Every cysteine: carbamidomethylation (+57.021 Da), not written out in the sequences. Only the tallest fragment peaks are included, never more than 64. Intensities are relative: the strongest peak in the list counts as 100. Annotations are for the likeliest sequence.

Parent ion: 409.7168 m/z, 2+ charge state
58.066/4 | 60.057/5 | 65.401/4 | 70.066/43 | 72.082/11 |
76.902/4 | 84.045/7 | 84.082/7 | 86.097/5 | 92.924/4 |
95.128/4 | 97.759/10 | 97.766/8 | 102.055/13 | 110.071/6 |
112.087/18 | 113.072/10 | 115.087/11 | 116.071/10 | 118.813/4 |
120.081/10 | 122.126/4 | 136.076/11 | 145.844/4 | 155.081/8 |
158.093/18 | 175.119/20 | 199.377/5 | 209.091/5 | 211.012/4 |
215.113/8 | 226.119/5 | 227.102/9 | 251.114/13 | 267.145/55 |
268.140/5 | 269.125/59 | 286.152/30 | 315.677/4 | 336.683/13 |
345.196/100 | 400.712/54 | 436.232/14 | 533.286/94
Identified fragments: 70.066 [imm P] | 84.045 [imm E-H2O] | 102.055 [a1+] | 112.087 [imm R-NH3] | 120.081 [imm F] | 155.081 [internal-PG] | 158.093 [y1-NH3+] | 175.119 [y1+] | 215.113 [y2-NH3+] | 267.145 [y5++] | 268.140 [b2-H2O+] | 269.125 [b2-NH3+] | 286.152 [b2+] | 336.683 [y6-NH3++] | 345.196 [y6++] | 400.712 [parent-H2O++] | 436.232 [y4+] | 533.286 [y5+]
Top candidate: ERPGFGR
Estimated probability: 95%
Other candidates: none in contention
Chemical formula: C35H55N13O10
Calculated mass: 817.4195 Da
Error: -0.5 ppm
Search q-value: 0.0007
Protein's organism: Homo sapiens

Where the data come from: Sample origin: Homo sapiens. The sample: material: primary CD4 T cells; extract: anti-PKCθ immunoprecipitation. Cleavage enzyme: trypsin.